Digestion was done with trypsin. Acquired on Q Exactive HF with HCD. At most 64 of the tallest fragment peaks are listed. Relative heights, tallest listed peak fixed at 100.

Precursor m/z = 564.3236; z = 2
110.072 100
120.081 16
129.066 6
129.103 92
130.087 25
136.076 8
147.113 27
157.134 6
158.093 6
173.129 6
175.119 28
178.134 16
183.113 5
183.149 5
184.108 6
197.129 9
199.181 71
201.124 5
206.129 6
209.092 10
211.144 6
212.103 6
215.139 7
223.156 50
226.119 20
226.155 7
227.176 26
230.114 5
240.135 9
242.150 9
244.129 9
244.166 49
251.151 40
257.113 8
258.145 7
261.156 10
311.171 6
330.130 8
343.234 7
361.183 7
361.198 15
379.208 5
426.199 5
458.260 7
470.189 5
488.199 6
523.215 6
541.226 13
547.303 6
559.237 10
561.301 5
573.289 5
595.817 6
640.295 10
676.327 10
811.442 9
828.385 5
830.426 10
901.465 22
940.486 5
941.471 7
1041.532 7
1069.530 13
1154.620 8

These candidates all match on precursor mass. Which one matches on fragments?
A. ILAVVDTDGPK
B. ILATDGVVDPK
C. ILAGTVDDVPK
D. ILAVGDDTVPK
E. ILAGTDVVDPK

Answer: C

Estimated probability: 99%
Labelled peaks: y(1)-H2O (129.103), y(1)-NH3 (130.087), y(1) (147.113), a(2) (199.181), internal AGT-H2O (212.103), y(2)-H2O (226.155), b(2) (227.176), internal AGT (230.114), internal GTV-H2O (240.135), internal LAG (242.150), y(2) (244.166), internal GTV (258.145), internal VDD (330.130), y(3) (343.234), y(4) (458.260), y(5) (573.289), y(8) (830.426), y(9) (901.465)